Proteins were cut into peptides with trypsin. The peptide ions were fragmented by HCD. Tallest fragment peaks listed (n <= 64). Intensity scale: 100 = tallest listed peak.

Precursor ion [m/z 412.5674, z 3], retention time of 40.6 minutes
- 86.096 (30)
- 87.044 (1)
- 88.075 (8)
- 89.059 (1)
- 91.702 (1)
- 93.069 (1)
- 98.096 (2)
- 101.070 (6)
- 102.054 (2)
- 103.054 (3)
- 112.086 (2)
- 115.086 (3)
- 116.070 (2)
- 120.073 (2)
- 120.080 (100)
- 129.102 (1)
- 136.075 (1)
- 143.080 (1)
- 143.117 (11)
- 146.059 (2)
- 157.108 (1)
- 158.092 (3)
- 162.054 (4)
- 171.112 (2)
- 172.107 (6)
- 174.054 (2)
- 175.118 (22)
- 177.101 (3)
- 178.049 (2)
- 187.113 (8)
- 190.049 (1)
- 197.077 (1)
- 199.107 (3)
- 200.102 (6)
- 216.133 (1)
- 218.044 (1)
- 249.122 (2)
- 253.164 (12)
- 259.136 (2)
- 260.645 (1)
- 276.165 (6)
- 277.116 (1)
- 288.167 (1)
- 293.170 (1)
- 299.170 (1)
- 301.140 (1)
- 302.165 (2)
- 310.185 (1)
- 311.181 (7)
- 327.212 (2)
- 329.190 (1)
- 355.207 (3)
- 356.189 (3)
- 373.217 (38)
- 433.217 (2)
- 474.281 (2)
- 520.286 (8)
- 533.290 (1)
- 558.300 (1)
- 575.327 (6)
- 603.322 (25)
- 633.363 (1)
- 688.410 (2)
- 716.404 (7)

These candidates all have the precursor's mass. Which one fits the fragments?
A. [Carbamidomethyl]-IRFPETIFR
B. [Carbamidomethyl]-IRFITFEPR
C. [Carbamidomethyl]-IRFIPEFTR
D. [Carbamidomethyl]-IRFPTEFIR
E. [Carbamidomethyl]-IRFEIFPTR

E, that is, [Carbamidomethyl]-IRFEIFPTR. Counting the matched b and y ions gives 5 for A, 6 for B, 6 for C, 5 for D and 14 for E.

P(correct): 0.85
Ions assigned:
immonium L/I	86.096
immonium E	102.054
immonium R-NH3	112.086
immonium F	120.080
a1+	143.117
y1-H2O+	157.108
y1-NH3+	158.092
b1+	171.112
y1+	175.118
y3++	187.113
int PT	199.107
int FE-CO	249.122
y2-NH3+	259.136
y4++	260.645
y2+	276.165
int FE	277.116
b4++	302.165
b2-NH3+	310.185
b2+	327.212
y3-H2O+	355.207
y3-NH3+	356.189
y3+	373.217
int RFE	433.217
b3+	474.281
y4+	520.286
y8++	533.290
a4+	575.327
b4+	603.322
y5+	633.363
a5+	688.410
b5+	716.404